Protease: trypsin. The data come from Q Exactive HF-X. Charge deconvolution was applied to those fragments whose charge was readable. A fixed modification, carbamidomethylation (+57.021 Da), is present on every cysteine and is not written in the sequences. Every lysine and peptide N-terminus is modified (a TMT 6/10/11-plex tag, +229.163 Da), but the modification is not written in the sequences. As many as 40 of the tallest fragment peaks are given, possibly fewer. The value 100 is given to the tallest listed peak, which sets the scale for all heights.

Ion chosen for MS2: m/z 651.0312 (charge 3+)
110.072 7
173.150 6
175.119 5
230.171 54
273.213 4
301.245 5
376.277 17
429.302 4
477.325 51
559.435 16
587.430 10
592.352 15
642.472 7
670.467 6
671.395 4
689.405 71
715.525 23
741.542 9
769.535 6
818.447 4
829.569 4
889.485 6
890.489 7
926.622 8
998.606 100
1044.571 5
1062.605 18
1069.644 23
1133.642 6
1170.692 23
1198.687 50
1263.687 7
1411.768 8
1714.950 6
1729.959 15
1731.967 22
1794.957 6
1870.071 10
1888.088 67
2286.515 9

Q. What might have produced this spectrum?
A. KM[Oxidation]VNDAEPDTK
ID confidence: 0.99

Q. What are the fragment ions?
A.
mz,ion
230.171,cleaved tag
376.277,y1+
477.325,y2+
559.435,a1+
587.430,b1+
592.352,y3+
670.467,b2-CH4SO+
671.395,y4-H2O+
689.405,y4+
769.535,b3-CH4SO+
818.447,y5+
889.485,y6+
890.489,y6+ isotope
998.606,b5-CH4SO+
1062.605,b5+
1069.644,b6-CH4SO+
1133.642,b6+
1198.687,b7-CH4SO+

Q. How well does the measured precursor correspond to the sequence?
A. +0.9 ppm, based on a calculated m/z of 651.0306.